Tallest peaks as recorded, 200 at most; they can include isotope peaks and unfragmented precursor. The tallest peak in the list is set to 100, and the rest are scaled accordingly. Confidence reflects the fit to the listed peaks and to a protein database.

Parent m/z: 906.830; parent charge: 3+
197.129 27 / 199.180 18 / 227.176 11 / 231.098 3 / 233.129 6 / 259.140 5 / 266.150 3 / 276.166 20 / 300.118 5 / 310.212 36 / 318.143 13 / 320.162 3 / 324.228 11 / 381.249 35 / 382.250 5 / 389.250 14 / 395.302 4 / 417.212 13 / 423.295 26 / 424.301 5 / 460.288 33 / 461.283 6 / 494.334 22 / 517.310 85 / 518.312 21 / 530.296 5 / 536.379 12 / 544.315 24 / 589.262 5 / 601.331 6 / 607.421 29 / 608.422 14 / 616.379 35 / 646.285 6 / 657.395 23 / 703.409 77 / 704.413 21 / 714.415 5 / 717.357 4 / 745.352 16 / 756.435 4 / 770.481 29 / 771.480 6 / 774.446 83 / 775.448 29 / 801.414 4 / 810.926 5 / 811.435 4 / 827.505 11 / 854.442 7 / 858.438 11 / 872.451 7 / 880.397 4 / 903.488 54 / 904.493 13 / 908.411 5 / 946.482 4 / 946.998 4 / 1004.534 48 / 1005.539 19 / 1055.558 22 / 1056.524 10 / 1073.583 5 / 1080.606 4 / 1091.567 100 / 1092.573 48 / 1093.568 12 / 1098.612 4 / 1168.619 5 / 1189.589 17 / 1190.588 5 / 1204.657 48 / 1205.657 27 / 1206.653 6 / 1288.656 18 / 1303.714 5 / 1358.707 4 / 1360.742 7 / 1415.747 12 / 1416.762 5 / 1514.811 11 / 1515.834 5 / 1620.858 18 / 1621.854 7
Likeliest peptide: ILPVLAYGPSSPYGVLSTEASVGAITR - near certain
Modifications: none; Chemical formula: C124H200N30O38; Monoisotopic mass: 2717.4640 Da; Matched intensity: 85%; Bonds covered: 22 of 26; Protein: M16 family peptidase (CCNA_02661, A0A0H3CB39); Protein positions: 642-668; Order taken from the database: P9-S10, P12-Y13, T26-R27
Annotation: 276.166 = y2, 389.250 = y3, 460.288 = y4, 517.310 = y5, 616.379 = y6, 703.409 = y7, 774.446 = y8, 903.488 = y9, 1004.534 = y10, 1091.567 = y11, 1204.657 = y12, 1303.714 = y13, 1360.742 = y14, 1620.858 = y16, 810.926 = y16 2+, 854.442 = y17 2+, 946.482 = y19 2+, 1056.524 = y21 2+, 227.176 = b2, 324.228 = b3, 423.295 = b4, 536.379 = b5, 607.421 = b6, 770.481 = b7, 827.505 = b8, 1098.612 = b11, 1415.747 = b14, 1514.811 = b15, 259.140 = y2-NH3, 756.435 = y8-H2O, 1080.606 = b11-H2O, 199.180 = a2, 395.302 = a4, 197.129 = internal-PV, 231.098 = internal-TE, 310.212 = internal-LPV, 318.143 = internal-YGP, 320.162 = internal-YGV, 381.249 = internal-PVLA, 417.212 = internal-PYGV, 530.296 = internal-PYGVL, 544.315 = internal-PVLAY, 589.262 = internal-PSSPYG, 601.331 = internal-PVLAYG, 382.250 = internal-PVLA M+1, 424.301 = b4 M+1, 518.312 = y5 M+1, 608.422 = b6 M+1, 704.413 = y7 M+1, 771.480 = b7 M+1, 775.448 = y8 M+1, 904.493 = y9 M+1, 1005.539 = y10 M+1, 1092.573 = y11 M+1, 1093.568 = y11 M+2, 1205.657 = y12 M+1, 1206.653 = y12 M+2, 1621.854 = y16 M+1

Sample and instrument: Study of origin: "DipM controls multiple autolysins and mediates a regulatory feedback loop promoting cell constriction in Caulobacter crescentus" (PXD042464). The sample was taken from Caulobacter vibrioides. Experimental condition: strain: NA1000 derivative; material: cells; extract: anti-FLAG co-immunoprecipitation after formaldehyde crosslinking. Digest: trypsin. The spectra come from Q Exactive Plus, and fragmentation was by HCD.